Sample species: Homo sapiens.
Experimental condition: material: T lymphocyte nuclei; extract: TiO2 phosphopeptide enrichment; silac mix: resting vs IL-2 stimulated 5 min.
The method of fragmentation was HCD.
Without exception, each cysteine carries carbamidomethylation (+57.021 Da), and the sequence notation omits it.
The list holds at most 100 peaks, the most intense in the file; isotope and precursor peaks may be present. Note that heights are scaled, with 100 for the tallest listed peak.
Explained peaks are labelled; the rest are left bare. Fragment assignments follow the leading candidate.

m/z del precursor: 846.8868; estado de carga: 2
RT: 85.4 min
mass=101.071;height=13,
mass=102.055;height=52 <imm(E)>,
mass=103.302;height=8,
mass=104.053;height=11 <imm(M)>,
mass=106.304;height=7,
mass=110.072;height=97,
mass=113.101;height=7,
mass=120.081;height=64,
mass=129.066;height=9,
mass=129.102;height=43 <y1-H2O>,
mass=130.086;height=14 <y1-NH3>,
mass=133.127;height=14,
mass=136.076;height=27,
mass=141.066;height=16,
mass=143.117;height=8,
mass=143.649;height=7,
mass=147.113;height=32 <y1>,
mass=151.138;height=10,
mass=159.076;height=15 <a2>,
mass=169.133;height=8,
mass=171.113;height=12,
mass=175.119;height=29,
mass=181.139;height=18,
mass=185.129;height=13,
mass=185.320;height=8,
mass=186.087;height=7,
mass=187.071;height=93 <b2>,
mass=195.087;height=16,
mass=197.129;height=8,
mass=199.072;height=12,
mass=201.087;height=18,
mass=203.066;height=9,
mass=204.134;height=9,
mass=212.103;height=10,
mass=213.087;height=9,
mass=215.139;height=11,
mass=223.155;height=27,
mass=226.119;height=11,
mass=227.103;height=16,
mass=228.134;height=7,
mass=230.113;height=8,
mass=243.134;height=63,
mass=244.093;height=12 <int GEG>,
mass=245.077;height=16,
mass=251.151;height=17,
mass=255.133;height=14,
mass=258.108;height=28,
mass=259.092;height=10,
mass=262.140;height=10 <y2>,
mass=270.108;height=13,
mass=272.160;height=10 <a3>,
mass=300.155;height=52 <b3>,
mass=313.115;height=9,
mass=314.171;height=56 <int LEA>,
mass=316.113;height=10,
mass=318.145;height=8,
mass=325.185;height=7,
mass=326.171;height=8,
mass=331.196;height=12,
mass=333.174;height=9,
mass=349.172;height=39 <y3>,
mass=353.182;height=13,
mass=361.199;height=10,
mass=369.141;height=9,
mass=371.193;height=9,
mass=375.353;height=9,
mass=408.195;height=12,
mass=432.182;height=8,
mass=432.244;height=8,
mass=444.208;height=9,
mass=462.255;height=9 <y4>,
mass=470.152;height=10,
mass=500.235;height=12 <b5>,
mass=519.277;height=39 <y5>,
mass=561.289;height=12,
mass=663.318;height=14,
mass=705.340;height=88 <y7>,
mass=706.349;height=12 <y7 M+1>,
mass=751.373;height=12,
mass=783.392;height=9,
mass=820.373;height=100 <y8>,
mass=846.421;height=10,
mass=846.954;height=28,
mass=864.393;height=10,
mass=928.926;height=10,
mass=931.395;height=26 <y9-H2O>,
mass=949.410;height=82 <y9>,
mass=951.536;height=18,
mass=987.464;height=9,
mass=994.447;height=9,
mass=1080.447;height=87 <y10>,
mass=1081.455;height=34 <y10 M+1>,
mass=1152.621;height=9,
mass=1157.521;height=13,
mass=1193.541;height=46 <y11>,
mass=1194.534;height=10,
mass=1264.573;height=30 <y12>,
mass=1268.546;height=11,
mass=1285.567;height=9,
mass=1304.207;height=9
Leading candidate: GELEALMEN[Deamidated]GEGLSDK (high, 99%)
Modifications: deamidation on N9
Precursor error: +1.8 ppm
Cleavages seen: 13 of 15
Protein match: Histone-lysine N-methyltransferase SETD2 (SETD2, Q9BYW2)
Protein positions: 1717-1732
Protein's organism: Homo sapiens
Measured neutral mass: 1691.759 Da
Residues whose order the peaks leave open: G1-E2, G10-E11